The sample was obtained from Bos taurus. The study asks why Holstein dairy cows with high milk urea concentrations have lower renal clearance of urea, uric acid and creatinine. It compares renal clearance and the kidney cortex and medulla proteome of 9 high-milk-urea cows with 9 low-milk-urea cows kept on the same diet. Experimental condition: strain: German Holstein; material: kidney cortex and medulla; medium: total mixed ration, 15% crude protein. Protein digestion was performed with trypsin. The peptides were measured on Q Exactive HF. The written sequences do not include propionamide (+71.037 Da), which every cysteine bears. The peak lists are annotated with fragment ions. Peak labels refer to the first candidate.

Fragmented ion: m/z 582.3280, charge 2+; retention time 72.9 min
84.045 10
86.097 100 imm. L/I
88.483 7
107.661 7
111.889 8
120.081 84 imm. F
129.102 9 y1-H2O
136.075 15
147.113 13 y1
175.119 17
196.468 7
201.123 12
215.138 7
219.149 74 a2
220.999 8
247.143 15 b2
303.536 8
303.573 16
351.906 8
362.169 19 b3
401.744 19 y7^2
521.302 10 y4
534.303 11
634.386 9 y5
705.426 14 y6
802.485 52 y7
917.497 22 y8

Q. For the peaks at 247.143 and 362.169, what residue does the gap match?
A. The residue matching the gap of 115.026 is aspartate (D), residue mass 115.027.

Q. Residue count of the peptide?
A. 10 residues.

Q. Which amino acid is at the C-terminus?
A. K, lysine.

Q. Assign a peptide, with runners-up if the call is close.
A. VFDPALNLFK (confident)

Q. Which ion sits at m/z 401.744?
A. m/z: 401.744 | Ion: y7^2 | Description: the last 7 residues (PALNLFK), charge 2+

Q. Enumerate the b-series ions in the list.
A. b2 and b3.